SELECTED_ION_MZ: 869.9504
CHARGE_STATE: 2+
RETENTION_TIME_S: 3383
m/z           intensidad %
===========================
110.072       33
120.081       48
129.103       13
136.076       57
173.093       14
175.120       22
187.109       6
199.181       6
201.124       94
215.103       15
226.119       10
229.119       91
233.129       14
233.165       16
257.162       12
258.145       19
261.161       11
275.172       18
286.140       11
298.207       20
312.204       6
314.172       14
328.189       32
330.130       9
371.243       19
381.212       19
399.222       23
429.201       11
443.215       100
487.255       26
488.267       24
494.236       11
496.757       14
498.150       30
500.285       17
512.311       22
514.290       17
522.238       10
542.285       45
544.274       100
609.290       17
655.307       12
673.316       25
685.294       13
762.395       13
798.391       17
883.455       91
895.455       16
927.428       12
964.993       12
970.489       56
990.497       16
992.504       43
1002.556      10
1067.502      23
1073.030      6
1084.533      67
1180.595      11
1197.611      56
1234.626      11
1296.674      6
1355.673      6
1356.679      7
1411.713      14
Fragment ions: 275.172: y2 +QK; 487.255: y4 +PD; 544.274: y5 +G; 673.316: y6 +E; 883.455: y8 +PL; 970.489: y9 +S; 1084.533: y10 +N; 1197.611: y11 +L; 1296.674: y12 +V; 1411.713: y13 +D; 229.119: b2 +DI; 328.189: b3 +V; 443.215: b4 +D; 542.285: b5 +V; 129.103: y1-H2O; 257.162: y2-H2O; 258.145: y2-NH3; 655.307: y6-H2O; 1067.502: y10-NH3; 1180.595: y11-NH3; 1234.626: b12-H2O; 201.124: a2; 514.290: a5; 187.109: internal VD-CO; 215.103: internal VD; 314.172: internal VDV; 609.290: internal PLEGPD
Rank 1: DIVDVLNSPLEGPDQK [0.99]
Mods: none; Formula: C75H123N19O28; Precursor error: +4.5 ppm; Bond coverage: 11 of 15; Precursor neutral mass: 1737.886 Da; Order not shown by the fragments: D1-I2, P9-L10, P13-D14, Q15-K16

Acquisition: Derived from Homo sapiens. Fragmentation was carried out by HCD.